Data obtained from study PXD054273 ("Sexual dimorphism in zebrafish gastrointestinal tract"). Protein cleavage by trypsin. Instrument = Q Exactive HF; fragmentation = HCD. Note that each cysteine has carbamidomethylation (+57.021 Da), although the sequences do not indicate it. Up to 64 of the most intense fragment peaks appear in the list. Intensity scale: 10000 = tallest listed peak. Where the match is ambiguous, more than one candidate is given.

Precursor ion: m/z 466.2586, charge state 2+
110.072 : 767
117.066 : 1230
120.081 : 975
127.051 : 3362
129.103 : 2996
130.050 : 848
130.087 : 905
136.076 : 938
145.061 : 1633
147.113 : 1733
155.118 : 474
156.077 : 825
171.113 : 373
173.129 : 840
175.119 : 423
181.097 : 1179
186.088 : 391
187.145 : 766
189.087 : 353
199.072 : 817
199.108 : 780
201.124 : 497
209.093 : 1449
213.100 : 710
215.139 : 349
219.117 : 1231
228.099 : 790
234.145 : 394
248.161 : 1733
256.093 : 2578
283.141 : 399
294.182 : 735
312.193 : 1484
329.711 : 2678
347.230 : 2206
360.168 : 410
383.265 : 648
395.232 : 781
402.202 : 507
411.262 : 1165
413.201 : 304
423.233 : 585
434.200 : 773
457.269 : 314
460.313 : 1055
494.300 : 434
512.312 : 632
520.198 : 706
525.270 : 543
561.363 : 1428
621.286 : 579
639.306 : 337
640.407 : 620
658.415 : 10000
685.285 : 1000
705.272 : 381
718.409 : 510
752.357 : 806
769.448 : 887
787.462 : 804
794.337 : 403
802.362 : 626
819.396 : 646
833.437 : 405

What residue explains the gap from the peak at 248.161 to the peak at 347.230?
The spacing comes out at 99.069. That corresponds to valine (V), residue mass 99.068.

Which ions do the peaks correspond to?
m/z 658.415: y6
m/z 127.051: b2-H2O
m/z 129.103: y1-H2O
m/z 329.711: y6(2+)
m/z 256.093: b3-H2O
m/z 347.230: y3
m/z 147.113: y1
m/z 248.161: y2
m/z 145.061: b2
m/z 312.193: internal-PTI
m/z 561.363: y5
m/z 117.066: a2
m/z 181.097: internal-PT-H2O
m/z 411.262: internal-PTIV
m/z 460.313: y4
m/z 130.087: y1-NH3
m/z 769.448: y7-H2O
m/z 173.129: internal-VT-CO
m/z 787.462: y7
m/z 199.108: internal-PT
m/z 187.145: internal-TI-CO
m/z 294.182: internal-PTI-H2O
m/z 512.312: internal-PTIVT
m/z 640.407: y6-H2O
m/z 201.124: internal-VT
m/z 171.113: internal-PT-CO
m/z 215.139: internal-TI

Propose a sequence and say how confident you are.
GSEPTIVTK
Confidence: high

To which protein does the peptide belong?
Meprin A subunit (mep1ba, B8JKC0), residues 222 to 230.

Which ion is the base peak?
The peak at m/z 658.415 is assigned to y6, which represents the last 6 residues (PTIVTK), charge 1+.

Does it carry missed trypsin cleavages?
Zero.

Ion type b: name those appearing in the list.
b2.